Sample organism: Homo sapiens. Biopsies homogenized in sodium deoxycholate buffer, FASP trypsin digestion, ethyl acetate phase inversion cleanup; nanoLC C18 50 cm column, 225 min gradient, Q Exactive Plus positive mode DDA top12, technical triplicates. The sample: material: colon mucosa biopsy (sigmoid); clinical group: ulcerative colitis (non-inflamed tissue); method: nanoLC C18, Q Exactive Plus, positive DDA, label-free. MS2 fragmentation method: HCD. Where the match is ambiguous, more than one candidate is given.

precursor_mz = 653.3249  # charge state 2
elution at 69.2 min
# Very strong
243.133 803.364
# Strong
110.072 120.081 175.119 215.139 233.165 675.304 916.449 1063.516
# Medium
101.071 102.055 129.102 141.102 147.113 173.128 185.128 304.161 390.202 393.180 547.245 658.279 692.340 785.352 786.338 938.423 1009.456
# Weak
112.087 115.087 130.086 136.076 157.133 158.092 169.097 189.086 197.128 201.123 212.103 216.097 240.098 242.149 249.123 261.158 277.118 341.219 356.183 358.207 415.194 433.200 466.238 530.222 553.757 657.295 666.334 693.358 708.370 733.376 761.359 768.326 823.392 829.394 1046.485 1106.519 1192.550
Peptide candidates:
- LEFIQQNEER, almost certain
Modified residues: none
Molecular formula: C56H88N16O20
Precursor error: -0.6 ppm
Bond coverage: 9 of 9
Precursor neutral mass: 1304.635 Da
Residues whose order the peaks leave open: none
Explained peaks:
imm. Q 101.071
imm. E 102.055
imm. R-NH3 112.087
imm. F 120.081
y1-NH3 158.092
y1 175.119
a2 215.139
int. FI-CO 233.165
int. IQ 242.149
b2 243.133
int. EF-CO 249.123
int. FI 261.158
int. EF 277.118
y2 304.161
b3 390.202
y6-H2O 2+ 393.180
y3-H2O 415.194
y3 433.200
y4-NH3 530.222
y4 547.245
y5-H2O 657.295
y5-NH3 658.279
y5 675.304
y6-H2O 785.352
y6-NH3 786.338
y6 803.364
y7 916.449
y8-NH3 1046.485
y8 1063.516
y9 1192.550